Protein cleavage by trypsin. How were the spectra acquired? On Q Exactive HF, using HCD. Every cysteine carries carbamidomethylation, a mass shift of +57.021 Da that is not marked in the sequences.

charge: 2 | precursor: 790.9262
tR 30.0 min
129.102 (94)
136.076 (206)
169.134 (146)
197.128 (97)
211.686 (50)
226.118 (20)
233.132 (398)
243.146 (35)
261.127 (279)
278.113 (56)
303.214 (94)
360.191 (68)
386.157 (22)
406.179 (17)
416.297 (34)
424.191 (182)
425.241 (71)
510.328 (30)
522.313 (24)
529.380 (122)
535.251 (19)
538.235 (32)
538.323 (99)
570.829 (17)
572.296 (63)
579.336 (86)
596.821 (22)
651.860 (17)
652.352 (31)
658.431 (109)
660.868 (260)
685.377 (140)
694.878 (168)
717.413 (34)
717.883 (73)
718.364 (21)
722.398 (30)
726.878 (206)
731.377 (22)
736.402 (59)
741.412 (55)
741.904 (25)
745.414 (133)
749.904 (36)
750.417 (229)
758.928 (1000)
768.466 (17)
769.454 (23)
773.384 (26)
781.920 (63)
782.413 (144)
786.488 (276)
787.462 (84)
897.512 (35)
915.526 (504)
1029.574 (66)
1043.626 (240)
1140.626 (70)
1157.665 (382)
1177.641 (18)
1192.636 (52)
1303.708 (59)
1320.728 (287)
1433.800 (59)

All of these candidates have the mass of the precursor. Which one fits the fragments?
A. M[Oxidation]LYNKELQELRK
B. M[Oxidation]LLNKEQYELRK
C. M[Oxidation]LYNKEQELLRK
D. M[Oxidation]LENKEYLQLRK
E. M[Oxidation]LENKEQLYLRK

C, which is M[Oxidation]LYNKEQELLRK.

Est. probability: 99%
Peak annotations: 303.214 -> y2, 416.297 -> y3, 529.380 -> y4, 658.431 -> y5, 786.488 -> y6, 915.526 -> y7, 1043.626 -> y8, 522.313 -> y8 2+, 1157.665 -> y9, 579.336 -> y9 2+, 1320.728 -> y10, 660.868 -> y10 2+, 1433.800 -> y11, 717.413 -> y11 2+, 261.127 -> b2, 424.191 -> b3, 538.235 -> b4, 717.883 -> b11 2+, 129.102 -> y1-H2O, 768.466 -> y6-H2O, 769.454 -> y6-NH3, 897.512 -> y7-H2O, 1140.626 -> y9-NH3, 570.829 -> y9-NH3 2+, 1303.708 -> y10-NH3, 651.860 -> y10-H2O 2+, 652.352 -> y10-NH3 2+, 197.128 -> b2-CH4SO, 360.191 -> b3-CH4SO, 406.179 -> b3-H2O, 731.377 -> b6-CH4SO, 233.132 -> a2, 758.928 -> p-CH4SO 2+, 781.920 -> p-H2O 2+, 782.413 -> p-NH3 2+, 243.146 -> internal-NK, 278.113 -> internal-YN, 535.251 -> internal-YNKE, 136.076 -> imm Y